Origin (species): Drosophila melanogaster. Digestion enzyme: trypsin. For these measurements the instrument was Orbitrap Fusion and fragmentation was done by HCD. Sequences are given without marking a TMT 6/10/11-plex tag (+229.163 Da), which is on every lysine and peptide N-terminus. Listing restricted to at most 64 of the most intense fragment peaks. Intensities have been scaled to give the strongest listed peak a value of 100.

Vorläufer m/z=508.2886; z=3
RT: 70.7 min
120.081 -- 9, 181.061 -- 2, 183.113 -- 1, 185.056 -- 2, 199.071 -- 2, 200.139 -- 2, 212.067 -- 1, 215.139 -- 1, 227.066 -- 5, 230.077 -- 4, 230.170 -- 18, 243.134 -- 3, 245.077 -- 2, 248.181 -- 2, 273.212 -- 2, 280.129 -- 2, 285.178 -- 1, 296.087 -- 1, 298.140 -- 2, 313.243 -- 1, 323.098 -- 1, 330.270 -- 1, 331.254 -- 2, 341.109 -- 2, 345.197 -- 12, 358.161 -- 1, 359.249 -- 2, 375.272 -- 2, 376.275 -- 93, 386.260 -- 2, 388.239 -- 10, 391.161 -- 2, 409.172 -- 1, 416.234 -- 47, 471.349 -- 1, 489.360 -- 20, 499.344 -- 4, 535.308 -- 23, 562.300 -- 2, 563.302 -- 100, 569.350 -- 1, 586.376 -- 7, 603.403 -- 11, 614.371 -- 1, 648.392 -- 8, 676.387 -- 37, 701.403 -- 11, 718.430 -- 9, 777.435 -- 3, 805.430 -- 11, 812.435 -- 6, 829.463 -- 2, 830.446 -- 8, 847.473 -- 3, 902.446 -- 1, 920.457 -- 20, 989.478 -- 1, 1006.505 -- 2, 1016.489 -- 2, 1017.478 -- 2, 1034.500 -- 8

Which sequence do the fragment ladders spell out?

The neutral mass of the precursor (m/z 508.2886, 3+) is 1521.844 Da.

y series read C-terminus first; origin at water plus a proton (19.018):
y1 376.275: +357.257 = K(+229.16)
y2 489.360: +113.085 = L/I
y3 603.403: +114.043 = N
y4 718.430: +115.027 = D
y5 847.473: +129.043 = E
What remains between the final y ion and the whole peptide (MH+)? 675.38 = residues left unassigned

b series, read from the N-terminus, starting from a proton (1.007):
b1 345.197: +344.190 = D with the terminal +229.16
b2 416.234: +71.037 = A
b3 563.302: +147.068 = F
b4 676.387: +113.085 = L/I
b5 805.430: +129.043 = E
b6 920.457: +115.027 = D
b7 1034.500: +114.043 = N
From: last b ion; to: whole peptide (MH+ - H2O); difference: 470.34 = possibly K(+229.16) + L/I (order not shown)

Sequence matched: DAFLEDNIK (theoretical mass 1521.844 Da). The mass differences alone cannot distinguish L from I.

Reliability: 99%
Identified fragments:
imm(F): 120.081
int LE-CO: 215.139
int ED-H2O: 227.066
int DN: 230.077
intact tag: 230.170
int LE: 243.134
int ED: 245.077
b1: 345.197
int LED: 358.161
y1-NH3: 359.249
y1: 376.275
a2: 388.239
b2: 416.234
y2-H2O: 471.349
y2: 489.360
a3: 535.308
b3: 563.302
y3-NH3: 586.376
y3: 603.403
a4: 648.392
b4: 676.387
y4-NH3: 701.403
y4: 718.430
a5: 777.435
b5: 805.430
y5-H2O: 829.463
y5-NH3: 830.446
y5: 847.473
b6-H2O: 902.446
b6: 920.457
a7: 1006.505
b7-H2O: 1016.489
b7-NH3: 1017.478
b7: 1034.500